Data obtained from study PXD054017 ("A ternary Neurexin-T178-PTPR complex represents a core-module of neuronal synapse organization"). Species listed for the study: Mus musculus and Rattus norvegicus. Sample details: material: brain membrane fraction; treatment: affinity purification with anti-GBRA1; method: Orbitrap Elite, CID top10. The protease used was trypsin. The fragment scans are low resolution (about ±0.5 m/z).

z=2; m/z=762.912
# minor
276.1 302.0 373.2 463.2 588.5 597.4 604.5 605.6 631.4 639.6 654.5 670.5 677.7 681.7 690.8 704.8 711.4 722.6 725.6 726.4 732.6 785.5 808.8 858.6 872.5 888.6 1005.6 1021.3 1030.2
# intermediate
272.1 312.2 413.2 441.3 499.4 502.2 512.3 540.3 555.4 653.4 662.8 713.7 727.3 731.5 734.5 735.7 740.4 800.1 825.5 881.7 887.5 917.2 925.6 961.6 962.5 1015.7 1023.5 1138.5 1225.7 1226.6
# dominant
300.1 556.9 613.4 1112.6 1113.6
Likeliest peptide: (cam)-IELPQFSIVEHR, 80%; else IE(cam)LPQFSIVEHR, 5%
Ions assigned, assuming the first:
| m/z | ion |
|---|---|
| 272.1 | a2 |
| 300.1 | b2 |
| 312.2 | y2 |
| 413.2 | b3 |
| 441.3 | y3 |
| 540.3 | y4 |
| 556.9 | y9^2 |
| 613.4 | y10^2 |
| 653.4 | y5 |
| 654.5 | y5 iso1 |
| 740.4 | y6 |
| 785.5 | b6 |
| 872.5 | b7 |
| 887.5 | y7 |
| 888.6 | y7 iso1 |
| 1112.6 | y9 |
| 1113.6 | y9 iso1 |
| 1225.7 | y10 |
| 1226.6 | y10 iso1 |